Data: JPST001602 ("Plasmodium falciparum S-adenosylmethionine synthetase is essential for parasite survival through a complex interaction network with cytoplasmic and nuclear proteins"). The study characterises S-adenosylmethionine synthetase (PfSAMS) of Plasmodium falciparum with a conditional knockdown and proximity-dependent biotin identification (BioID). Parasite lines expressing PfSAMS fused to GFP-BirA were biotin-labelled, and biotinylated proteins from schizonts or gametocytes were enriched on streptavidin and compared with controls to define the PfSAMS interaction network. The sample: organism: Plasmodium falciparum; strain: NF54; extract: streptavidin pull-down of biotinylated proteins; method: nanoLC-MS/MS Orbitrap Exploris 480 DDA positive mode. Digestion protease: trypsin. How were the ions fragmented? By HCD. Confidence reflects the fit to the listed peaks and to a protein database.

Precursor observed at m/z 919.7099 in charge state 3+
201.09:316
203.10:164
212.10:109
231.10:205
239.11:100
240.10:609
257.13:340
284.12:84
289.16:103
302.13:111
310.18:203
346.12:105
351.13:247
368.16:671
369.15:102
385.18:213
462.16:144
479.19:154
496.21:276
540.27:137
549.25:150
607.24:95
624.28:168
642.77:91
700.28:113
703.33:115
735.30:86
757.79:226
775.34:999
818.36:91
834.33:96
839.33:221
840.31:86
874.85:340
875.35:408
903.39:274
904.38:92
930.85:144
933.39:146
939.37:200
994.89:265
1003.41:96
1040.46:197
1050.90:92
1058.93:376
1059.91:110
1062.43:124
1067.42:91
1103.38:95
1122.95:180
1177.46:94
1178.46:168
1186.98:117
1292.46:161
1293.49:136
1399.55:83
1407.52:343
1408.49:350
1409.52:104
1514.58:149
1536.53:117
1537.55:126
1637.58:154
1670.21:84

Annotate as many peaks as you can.
201.09 is int. EA, 212.10 is a2, 240.10 is b2, 257.13 is int. QQ, 289.16 is y3, 351.13 is b3-NH3, 368.16 is b3, 479.19 is b4-NH3, 496.21 is b4, 549.25 is y5, 624.28 is b5, 642.77 is y11²⁺, 700.28 is y12²⁺, 757.79 is y13²⁺, 775.34 is y7, 839.33 is y14²⁺, 874.85 is y15²⁺, 875.35 is y15²⁺+i, 903.39 is y8, 930.85 is y16-NH3²⁺, 939.37 is y16²⁺, 994.89 is y17-NH3²⁺, 1003.41 is y17²⁺, 1040.46 is y9, 1067.42 is y18²⁺, 1122.95 is y19-NH3²⁺, 1186.98 is y20-NH3²⁺, 1399.55 is y12, 1514.58 is y13

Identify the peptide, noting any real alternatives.
- [Gln->pyro-Glu]-QQQQQQQEAYDDEDHQPEMEGGR (0.99)

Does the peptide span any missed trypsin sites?
No, none.

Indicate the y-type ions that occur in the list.
y3, y5, y7, y8, y9, y11, y12, y13, y14, y15, y16, y17 and y18.

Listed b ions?
b2, b3, b4 and b5.